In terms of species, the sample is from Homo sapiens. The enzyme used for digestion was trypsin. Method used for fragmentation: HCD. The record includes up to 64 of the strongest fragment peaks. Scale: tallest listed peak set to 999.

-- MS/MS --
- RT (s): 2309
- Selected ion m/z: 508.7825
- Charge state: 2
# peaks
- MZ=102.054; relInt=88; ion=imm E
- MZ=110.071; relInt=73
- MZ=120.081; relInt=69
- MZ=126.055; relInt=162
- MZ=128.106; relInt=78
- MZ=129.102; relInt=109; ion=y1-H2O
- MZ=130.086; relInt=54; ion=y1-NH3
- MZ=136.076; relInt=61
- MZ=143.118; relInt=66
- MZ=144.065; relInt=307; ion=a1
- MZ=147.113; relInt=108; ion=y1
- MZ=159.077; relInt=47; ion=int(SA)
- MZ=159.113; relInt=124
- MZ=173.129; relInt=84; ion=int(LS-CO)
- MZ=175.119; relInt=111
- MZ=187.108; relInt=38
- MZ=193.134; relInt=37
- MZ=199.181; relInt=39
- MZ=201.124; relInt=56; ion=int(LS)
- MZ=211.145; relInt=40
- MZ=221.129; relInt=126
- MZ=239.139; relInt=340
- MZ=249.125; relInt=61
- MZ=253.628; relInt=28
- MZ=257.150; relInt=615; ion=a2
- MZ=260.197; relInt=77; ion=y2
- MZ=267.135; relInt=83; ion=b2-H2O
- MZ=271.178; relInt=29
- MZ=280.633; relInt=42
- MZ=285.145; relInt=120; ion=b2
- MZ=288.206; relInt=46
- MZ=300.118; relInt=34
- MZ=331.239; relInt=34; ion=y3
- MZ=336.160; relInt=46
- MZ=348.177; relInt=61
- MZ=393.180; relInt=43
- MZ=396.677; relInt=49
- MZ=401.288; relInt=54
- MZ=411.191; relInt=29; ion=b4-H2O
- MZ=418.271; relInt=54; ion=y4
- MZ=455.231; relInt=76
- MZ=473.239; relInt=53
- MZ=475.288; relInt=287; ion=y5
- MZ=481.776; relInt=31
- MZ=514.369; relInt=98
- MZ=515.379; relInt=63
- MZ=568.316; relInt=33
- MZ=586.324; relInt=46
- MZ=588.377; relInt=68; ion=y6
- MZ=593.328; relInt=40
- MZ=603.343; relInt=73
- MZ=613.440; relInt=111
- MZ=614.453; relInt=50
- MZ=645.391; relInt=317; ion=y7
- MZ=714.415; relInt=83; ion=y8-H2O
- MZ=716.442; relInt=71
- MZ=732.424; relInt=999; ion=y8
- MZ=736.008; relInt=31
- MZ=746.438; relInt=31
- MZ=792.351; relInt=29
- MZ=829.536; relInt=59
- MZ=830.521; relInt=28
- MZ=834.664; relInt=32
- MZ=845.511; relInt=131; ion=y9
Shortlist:
#1 [+42.0106]-ELSGLGSALK [99%]
Mods: acetylation on the N-terminus; Formula: C44H77N11O16; Calculated mass: 1015.5550 Da; Share of listed intensity explained: 57%; Bond coverage: 9 of 9; Protein: Very long-chain specific acyl-CoA dehydrogenase, mitochondrial (ACADVL, P49748); Organism: Homo sapiens; Precursor neutral mass: 1015.550 Da; Order not fixed by the main ion series: none